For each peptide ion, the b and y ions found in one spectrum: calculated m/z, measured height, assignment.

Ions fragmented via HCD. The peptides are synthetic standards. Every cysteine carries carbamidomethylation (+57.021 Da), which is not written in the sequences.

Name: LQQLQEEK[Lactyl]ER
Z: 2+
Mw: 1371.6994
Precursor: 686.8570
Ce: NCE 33
peak_mz: [175.119, 242.150, 304.162, 370.208, 483.293, 504.278, 633.320, 762.363, 890.421, 1003.505, 1131.564]
I: [42, 60, 10, 30, 4, 19, 26, 42, 66, 71, 100]
label: ["y1", "b2", "y2", "b3", "b4", "y3", "y4", "y5", "y6", "y7", "y8"]

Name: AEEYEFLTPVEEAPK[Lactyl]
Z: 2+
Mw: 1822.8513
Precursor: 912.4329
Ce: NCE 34
peak_mz: [201.087, 330.130, 493.193, 622.235, 645.309, 744.377, 812.393, 841.430, 942.478, 1055.562, 1202.630, 1331.673, 1494.736]
I: [100, 66, 13, 6, 20, 3, 4, 64, 46, 35, 28, 25, 6]
label: ["b2", "b3", "b4", "b5", "y5", "y6", "y13^2", "y7", "y8", "y9", "y10", "y11", "y12"]

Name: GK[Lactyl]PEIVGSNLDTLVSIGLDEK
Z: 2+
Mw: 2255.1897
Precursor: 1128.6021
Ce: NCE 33
peak_mz: [147.113, 258.145, 276.155, 355.198, 391.182, 484.240, 504.266, 561.288, 597.324, 674.372, 696.393, 753.414, 761.404, 830.444, 860.472, 973.556, 991.028, 1000.033, 1067.573, 1074.604, 1189.631, 1302.715, 1416.758, 1495.800, 1503.790, 1560.812, 1659.880, 1772.964, 1902.007, 1999.059]
I: [11, 63, 20, 4, 21, 14, 7, 73, 17, 28, 10, 3, 100, 3, 36, 17, 4, 13, 3, 28, 27, 15, 15, 2, 18, 69, 34, 7, 2, 10]
label: ["y1", "b2", "y2", "b3", "y3", "b4", "y4", "y5", "b5", "y6", "b6", "b7", "y7", "y16^2", "y8", "y9", "b19^2", "y19^2", "b10", "y10", "y11", "y12", "y13", "b14", "y14", "y15", "y16", "y17", "y18", "y19"]

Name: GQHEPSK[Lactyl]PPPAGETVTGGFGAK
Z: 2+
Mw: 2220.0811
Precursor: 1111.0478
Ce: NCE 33
peak_mz: [275.171, 323.146, 422.240, 452.189, 479.261, 536.283, 636.274, 637.330, 644.830, 693.357, 736.399, 836.390, 933.442, 966.489, 1023.511, 1094.548, 1191.600, 1288.653, 1385.706, 1585.822, 1769.907]
I: [8, 47, 6, 80, 3, 10, 3, 9, 3, 6, 5, 32, 3, 3, 9, 6, 18, 35, 100, 6, 19]
label: ["y3", "b3", "y4", "b4", "y5", "y6", "b6", "y7", "y14^2", "y15^2", "y8", "b7", "b8", "y10", "y11", "y12", "y13", "y14", "y15", "y16", "y18"]